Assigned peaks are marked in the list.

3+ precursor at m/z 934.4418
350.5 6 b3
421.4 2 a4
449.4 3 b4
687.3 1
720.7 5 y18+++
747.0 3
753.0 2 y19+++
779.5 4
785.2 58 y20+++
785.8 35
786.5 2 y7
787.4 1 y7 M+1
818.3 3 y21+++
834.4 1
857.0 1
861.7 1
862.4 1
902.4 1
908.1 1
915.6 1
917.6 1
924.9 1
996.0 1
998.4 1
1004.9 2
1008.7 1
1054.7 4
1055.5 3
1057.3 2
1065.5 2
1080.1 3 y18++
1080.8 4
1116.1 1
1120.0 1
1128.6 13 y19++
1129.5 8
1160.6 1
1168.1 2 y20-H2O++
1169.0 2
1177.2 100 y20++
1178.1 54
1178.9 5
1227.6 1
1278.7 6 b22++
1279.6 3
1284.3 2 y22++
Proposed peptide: SFDVPPPPMEPDHKYYDVIVNDAR (confidence 90%)
Molecular formula: C127H185N31O39S
Theoretical neutral mass: 2800.3167 Da
Mass error: -4.7 ppm
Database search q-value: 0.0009
Protein's organism: Bemisia tabaci
Observed mass: 2800.304 Da
Order not fixed by the main ion series: S1-F2, P7-D17, V18-D22, A23-R24

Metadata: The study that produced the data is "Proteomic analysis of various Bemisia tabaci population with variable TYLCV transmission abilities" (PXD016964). The material is from Bemisia tabaci. Sample conditions: material: whole adult insects; medium: cotton seedlings. The proteins underwent trypsin digestion. Instrument | LTQ Orbitrap Velos. Fragment m/z values are accurate only to about 0.5.